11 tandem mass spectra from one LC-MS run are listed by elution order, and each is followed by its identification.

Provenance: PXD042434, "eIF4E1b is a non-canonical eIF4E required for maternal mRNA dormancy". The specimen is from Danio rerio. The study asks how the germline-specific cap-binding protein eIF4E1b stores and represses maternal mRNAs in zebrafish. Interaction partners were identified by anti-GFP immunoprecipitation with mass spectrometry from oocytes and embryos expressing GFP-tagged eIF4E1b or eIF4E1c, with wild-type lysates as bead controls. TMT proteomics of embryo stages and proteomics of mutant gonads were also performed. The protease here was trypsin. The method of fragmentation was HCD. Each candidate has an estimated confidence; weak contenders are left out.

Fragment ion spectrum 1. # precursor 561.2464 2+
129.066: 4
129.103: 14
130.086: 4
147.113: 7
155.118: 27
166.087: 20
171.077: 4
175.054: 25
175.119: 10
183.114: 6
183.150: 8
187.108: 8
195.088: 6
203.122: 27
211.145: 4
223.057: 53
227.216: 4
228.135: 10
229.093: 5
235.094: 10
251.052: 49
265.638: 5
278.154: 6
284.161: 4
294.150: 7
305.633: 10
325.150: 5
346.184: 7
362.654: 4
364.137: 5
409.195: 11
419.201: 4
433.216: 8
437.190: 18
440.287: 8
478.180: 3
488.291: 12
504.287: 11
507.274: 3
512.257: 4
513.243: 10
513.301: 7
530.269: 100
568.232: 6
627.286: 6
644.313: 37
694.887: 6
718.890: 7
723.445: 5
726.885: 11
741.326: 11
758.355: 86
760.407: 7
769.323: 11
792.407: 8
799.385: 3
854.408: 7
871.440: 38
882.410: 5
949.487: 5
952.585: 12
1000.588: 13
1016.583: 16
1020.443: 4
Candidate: TC[+45.9877]INNPSGNR
Certainty: 0.90
Annotated peaks: y1 175.119, y3 346.184, y4 433.216, y5 530.269, y5++ 265.638, y6 644.313, y7 758.355, y8 871.440, y9 1020.443, b2 251.052, b3 364.137, b4 478.180, y5-H2O 512.257, y5-NH3 513.243, y6-NH3 627.286, y7-NH3 741.326, y8-NH3 854.408, a2 223.057, internal IN 228.135, internal NN 229.093

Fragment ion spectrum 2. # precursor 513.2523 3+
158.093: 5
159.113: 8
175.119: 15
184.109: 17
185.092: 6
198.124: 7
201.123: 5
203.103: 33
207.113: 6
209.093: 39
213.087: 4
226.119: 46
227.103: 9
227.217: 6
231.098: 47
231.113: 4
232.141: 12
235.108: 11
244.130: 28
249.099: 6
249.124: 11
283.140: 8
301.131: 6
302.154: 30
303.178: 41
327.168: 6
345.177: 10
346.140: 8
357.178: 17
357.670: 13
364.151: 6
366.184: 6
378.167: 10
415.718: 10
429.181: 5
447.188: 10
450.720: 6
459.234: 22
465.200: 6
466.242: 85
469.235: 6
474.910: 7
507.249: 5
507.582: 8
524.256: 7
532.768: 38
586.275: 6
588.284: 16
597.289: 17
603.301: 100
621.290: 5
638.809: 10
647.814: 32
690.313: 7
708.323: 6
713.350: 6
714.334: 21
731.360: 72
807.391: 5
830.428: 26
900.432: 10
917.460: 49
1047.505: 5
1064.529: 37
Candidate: DKTEFSVQHYAGR
Certainty: 0.99
Matched intensity: 86%
Annotated peaks: y1 175.119, y2 232.141, y3 303.178, y4 466.242, y5 603.301, y5++ 302.154, y6 731.360, y6++ 366.184, y7 830.428, y7++ 415.718, y8 917.460, y8++ 459.234, y9 1064.529, y9++ 532.768, y10++ 597.289, y11++ 647.814, y12+++ 474.910, b2 244.130, b3 345.177, b5 621.290, b6 708.323, b7 807.391, y1-NH3 158.093, y5-NH3 586.275, y6-NH3 714.334, y6-NH3++ 357.670, y8-NH3 900.432, y8-NH3++ 450.720, y9-NH3 1047.505, y9-NH3++ 524.256, y10-H2O++ 588.284, y11-H2O++ 638.809, b2-H2O 226.119, b2-NH3 227.103, b3-H2O 327.168, b6-H2O 690.313, prec-H2O+++ 507.249, prec-NH3+++ 507.582, internal TE-CO 203.103, internal FS-CO 207.113, internal TE-H2O 213.087, internal TE 231.098, internal FS 235.108, internal HY 301.131, internal EFS-H2O 346.140, internal EFS 364.151, internal TEF 378.167, internal TEFS 465.200

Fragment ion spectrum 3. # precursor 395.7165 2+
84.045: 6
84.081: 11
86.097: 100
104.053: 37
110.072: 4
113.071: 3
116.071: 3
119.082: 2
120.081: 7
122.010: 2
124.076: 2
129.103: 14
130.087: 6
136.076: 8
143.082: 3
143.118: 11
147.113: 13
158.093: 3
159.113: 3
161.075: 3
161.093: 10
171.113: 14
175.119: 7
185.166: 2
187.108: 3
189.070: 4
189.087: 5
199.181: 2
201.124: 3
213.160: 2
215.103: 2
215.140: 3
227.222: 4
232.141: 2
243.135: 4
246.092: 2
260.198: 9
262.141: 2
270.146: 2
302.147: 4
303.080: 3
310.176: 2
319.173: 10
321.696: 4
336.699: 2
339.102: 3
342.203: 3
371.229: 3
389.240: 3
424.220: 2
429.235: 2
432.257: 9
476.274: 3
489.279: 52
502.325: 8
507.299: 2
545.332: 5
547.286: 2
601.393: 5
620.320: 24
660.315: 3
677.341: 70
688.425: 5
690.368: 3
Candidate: LGMGLSGR
Certainty: 0.99
Matched intensity: 64%
Annotated peaks: y1 175.119, y2 232.141, y3 319.173, y4 432.257, y5 489.279, y6 620.320, y7 677.341, b2 171.113, y1-NH3 158.093, y3-NH3 302.147, y7-NH3 660.315, a2 143.118, internal GM-CO 161.075, internal GM 189.070, internal LS 201.124, internal GMG 246.092, L/I immonium 86.097, M immonium 104.053
Likely also present: TSVIELK [z=2] - y1 147.113, b2 189.087, y2 260.198, y3 389.240, y4 502.325, y5 601.393, y6 688.425

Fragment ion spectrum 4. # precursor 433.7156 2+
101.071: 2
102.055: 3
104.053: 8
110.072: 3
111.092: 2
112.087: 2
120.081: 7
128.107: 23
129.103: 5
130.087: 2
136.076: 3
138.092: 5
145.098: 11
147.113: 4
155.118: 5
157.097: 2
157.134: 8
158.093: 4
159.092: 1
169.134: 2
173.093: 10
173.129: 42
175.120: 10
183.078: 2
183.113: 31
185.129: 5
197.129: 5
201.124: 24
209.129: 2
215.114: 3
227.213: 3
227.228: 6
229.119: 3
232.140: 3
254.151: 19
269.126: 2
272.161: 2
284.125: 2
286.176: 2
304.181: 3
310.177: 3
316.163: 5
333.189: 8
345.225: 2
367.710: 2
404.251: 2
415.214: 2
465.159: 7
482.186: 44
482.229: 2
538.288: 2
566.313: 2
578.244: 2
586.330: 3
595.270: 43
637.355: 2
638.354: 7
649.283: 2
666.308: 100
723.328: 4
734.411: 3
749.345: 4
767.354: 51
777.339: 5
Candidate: VTALC[+45.9877]TGR
Certainty: 0.90
Annotated peaks: y1 175.120, y2 232.140, y3 333.189, y4 482.186, y5 595.270, y6 666.308, y7 767.354, b2 201.124, b3 272.161, y1-NH3 158.093, y2-NH3 215.114, y3-NH3 316.163, y4-NH3 465.159, y5-NH3 578.244, y6-NH3 649.283, y7-H2O 749.345, b2-H2O 183.113, b3-H2O 254.151, a2 173.129, internal TA-CO 145.098, internal AL-CO 157.134, internal TA 173.093, internal AL 185.129, internal TAL 286.176, R-NH3 immonium 112.087

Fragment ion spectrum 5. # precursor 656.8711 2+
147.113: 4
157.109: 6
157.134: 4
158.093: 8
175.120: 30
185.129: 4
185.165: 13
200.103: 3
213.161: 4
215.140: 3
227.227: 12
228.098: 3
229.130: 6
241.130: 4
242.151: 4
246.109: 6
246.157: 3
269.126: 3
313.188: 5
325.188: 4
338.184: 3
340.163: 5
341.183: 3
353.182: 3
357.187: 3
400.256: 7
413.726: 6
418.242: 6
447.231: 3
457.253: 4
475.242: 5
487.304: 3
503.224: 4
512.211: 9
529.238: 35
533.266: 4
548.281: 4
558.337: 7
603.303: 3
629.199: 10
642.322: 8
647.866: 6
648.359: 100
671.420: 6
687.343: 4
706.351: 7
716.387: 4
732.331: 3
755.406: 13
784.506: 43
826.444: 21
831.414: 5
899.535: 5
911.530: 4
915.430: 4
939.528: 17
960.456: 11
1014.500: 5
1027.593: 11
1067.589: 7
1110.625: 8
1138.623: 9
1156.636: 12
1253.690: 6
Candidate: REQDIIALQAR
Certainty: 0.99
Matched intensity: 72%
Annotated peaks: y1 175.120, y2 246.157, y4 487.304, y5 558.337, y6 671.420, y7 784.506, y8 899.535, y9 1027.593, y10 1156.636, b4 529.238, b5 642.322, b6 755.406, b7 826.444, b7++ 413.726, b8 939.528, b9 1067.589, b10 1138.623, y1-H2O 157.109, y1-NH3 158.093, y2-NH3 229.130, y3-NH3 357.187, b2-NH3 269.126, b4-NH3 512.211, a8 911.530, a10 1110.625, prec-H2O++ 647.866, prec-NH3++ 648.359, internal IA-CO 157.134, internal IA 185.129, internal QA 200.103, internal LQ 242.151, internal ALQ 313.188

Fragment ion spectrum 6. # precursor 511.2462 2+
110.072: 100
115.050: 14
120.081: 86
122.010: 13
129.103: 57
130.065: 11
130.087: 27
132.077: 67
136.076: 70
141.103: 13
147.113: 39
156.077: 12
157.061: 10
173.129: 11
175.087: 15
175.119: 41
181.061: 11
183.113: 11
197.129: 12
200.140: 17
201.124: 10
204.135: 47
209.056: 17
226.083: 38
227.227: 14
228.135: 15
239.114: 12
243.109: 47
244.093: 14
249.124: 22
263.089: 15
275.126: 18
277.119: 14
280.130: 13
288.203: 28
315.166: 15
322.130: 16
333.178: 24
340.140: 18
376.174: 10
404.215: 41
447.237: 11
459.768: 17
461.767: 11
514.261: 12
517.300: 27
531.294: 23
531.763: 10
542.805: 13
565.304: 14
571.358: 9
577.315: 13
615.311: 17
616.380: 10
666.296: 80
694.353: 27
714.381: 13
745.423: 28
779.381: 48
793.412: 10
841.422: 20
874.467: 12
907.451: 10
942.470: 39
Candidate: NQLC[+45.9877]LAEGK
Certainty: 0.90
Annotated peaks: y1 147.113, y2 204.135, y3 333.178, y4 404.215, y5 517.300, y6 666.296, y7 779.381, b2 243.109, y1-H2O 129.103, y1-NH3 130.087, y3-H2O 315.166, b2-NH3 226.083, internal LC[+45.9877]L 376.174

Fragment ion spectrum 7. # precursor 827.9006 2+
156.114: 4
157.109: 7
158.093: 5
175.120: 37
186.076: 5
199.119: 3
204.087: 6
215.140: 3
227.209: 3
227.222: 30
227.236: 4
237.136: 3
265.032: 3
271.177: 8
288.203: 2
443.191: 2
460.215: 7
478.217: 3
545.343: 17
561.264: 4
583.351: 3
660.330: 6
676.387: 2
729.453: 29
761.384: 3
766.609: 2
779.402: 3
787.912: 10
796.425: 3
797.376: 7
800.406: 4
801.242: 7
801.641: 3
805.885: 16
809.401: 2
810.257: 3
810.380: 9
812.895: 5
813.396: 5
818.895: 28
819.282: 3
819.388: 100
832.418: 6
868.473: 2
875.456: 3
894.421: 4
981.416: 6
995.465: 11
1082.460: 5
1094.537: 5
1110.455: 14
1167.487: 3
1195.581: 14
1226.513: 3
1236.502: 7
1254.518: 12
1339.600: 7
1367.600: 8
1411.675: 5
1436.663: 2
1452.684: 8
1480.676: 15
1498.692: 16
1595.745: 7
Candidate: RSSETVTAC[+45.9877]EGSILR
Certainty: 0.90
Annotated peaks: y1 175.120, y2 288.203, y5 545.343, y8 894.421, y9 995.465, y10 1094.537, y11 1195.581, y13 1411.675, y14 1498.692, b4 460.215, b5 561.264, b6 660.330, b7 761.384, b8 832.418, b9 981.416, b10 1110.455, b11 1167.487, b12 1254.518, b13 1367.600, b14 1480.676, y1-H2O 157.109, y1-NH3 158.093, y2-NH3 271.177, b4-NH3 443.191, b12-H2O 1236.502, a10 1082.460, a12 1226.513, a13 1339.600, a14 1452.684, prec-H2O++ 818.895, prec-NH3++ 819.388

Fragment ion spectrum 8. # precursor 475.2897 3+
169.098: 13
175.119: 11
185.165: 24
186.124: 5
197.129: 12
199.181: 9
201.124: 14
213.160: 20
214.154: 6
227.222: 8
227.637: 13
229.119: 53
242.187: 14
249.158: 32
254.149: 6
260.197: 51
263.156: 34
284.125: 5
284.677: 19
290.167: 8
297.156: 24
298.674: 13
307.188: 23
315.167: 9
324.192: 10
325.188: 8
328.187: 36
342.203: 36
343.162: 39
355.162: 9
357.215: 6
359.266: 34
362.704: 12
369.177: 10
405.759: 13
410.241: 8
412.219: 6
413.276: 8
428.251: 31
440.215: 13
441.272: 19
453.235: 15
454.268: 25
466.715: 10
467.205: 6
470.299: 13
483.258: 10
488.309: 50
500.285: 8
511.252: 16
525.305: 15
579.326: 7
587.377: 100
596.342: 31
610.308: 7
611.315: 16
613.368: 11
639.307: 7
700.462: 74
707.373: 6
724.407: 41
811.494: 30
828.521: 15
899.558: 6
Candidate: IKDAPAQIVEVLK
Certainty: 0.99
Matched intensity: 71%
Annotated peaks: y2 260.197, y3 359.266, y4 488.309, y5 587.377, y6 700.462, y7 828.521, y8 899.558, b2 242.187, b3 357.215, b4 428.251, b5 525.305, b5++ 263.156, b6 596.342, b6++ 298.674, b7 724.407, b7++ 362.704, y4-H2O 470.299, y7-NH3 811.494, y7-H2O++ 405.759, y8-H2O++ 441.272, b4-H2O 410.241, b5-H2O++ 254.149, b7-NH3 707.373, internal AP 169.098, internal IV-CO 185.165, internal VE-CO 201.124, internal IV 213.160, internal VE 229.119, internal DAP 284.125, internal PAQ 297.156, internal KDA 315.167, internal IVE-H2O 324.192, internal VEV 328.187, internal IVE 342.203, internal DAPA 355.162, internal KDAP 412.219

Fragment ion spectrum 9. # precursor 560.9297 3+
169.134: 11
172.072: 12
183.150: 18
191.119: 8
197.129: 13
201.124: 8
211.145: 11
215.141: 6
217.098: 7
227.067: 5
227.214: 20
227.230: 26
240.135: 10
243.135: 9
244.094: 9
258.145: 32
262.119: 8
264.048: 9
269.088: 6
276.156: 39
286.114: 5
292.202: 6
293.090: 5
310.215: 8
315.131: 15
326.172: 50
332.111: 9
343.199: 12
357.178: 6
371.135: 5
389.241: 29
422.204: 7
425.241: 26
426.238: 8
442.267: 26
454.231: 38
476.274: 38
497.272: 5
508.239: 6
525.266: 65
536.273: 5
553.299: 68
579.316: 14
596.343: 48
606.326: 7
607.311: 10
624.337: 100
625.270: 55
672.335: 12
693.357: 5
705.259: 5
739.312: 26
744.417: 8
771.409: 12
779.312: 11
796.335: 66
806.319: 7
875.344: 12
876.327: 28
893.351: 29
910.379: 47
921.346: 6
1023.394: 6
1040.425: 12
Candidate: VPLDQAFNGNC[+45.9877]SLEK
Certainty: 0.90
Annotated peaks: y2 276.156, y3 389.241, y4 476.274, y5 625.270, y6 739.312, y7 796.335, y8 910.379, b2 197.129, b3 310.215, b4 425.241, b5 553.299, b6 624.337, b7 771.409, y2-H2O 258.145, y7-NH3 779.312, y8-NH3 893.351, y9-NH3 1040.425, b3-H2O 292.202, b5-NH3 536.273, b6-H2O 606.326, b6-NH3 607.311, a2 169.134, a6 596.343, internal NG 172.072, internal PL-CO 183.150, internal SL 201.124, internal PL 211.145, internal LE-CO 215.141, internal LE 243.135, internal DQ 244.094, internal FN 262.119, internal NC[+45.9877] 264.048, internal NGN 286.114, internal DQA 315.131, internal PLD 326.172, internal LDQ 357.178, internal PLDQ 454.231, internal PLDQA 525.266, internal PLDQAF 672.335

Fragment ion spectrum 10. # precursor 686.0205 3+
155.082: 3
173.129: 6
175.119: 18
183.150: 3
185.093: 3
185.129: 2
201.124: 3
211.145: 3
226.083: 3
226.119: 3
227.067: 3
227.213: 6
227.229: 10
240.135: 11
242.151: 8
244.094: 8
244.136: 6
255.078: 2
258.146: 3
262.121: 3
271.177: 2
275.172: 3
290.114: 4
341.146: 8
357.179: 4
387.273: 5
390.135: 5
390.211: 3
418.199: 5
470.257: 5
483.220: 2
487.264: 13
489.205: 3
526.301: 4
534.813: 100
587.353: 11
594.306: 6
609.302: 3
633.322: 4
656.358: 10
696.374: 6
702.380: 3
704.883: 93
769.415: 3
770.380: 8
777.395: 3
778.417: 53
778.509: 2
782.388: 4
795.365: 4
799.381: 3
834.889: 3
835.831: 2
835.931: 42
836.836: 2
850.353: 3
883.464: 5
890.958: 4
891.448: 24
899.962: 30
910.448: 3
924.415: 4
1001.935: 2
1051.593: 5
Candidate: GSIQDFPGADPLRDAEVLR
Certainty: 0.99
Matched intensity: 77%
Annotated peaks: y1 175.119, y3 387.273, y5 587.353, y6 702.380, y9++ 534.813, y12++ 656.358, y13++ 704.883, y14++ 778.417, y15++ 835.931, y16++ 899.962, b3 258.146, y2-NH3 271.177, y9-NH3 1051.593, y9-NH3++ 526.301, y13-NH3++ 696.374, y14-H2O++ 769.415, y16-H2O++ 890.958, y16-NH3++ 891.448, b3-H2O 240.135, b5-H2O 483.220, internal PG 155.082, internal SI-CO 173.129, internal PL-CO 183.150, internal SI 201.124, internal PL 211.145, internal PGA 226.119, internal IQ 242.151, internal QD 244.094, internal PGAD 341.146, internal IQD 357.179

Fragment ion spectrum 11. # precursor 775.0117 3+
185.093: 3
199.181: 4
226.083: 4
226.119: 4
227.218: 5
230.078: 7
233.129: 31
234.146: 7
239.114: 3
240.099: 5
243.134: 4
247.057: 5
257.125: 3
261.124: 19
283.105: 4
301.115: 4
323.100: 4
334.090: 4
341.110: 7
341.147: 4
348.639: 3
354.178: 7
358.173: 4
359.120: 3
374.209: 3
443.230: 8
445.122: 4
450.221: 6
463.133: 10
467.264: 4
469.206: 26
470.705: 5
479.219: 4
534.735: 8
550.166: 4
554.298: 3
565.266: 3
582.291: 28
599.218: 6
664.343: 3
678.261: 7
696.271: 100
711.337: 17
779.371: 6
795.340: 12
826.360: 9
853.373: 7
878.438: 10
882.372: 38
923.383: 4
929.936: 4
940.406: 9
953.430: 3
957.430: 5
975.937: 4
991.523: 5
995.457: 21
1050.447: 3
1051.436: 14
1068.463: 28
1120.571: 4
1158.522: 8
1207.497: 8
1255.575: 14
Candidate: DPQQIEDNQPYISVPC[+45.9877]SESK
Certainty: 0.90
Annotated peaks: y2 234.146, y4 450.221, y5 599.218, y6 696.271, y6++ 348.639, y7 795.340, y8 882.372, y9 995.457, y10 1158.522, y11 1255.575, b3 341.147, b4 469.206, b5 582.291, b6 711.337, b7 826.360, b8 940.406, b9 1068.463, y6-H2O 678.261, b5-NH3 565.266, b8-NH3 923.383, b9-H2O 1050.447, b9-NH3 1051.436, a2 185.093, a5 554.298, internal PQ 226.119, internal DN 230.078, internal PY-CO 233.129, internal IE 243.134, internal PC[+45.9877] 247.057, internal QQ 257.125, internal PY 261.124, internal PC[+45.9877]S 334.090, internal EDN-H2O 341.110, internal PQQ 354.178, internal EDN 359.120, internal PYI 374.209, internal PC[+45.9877]SE 463.133, internal PQQI 467.264, internal PC[+45.9877]SES 550.166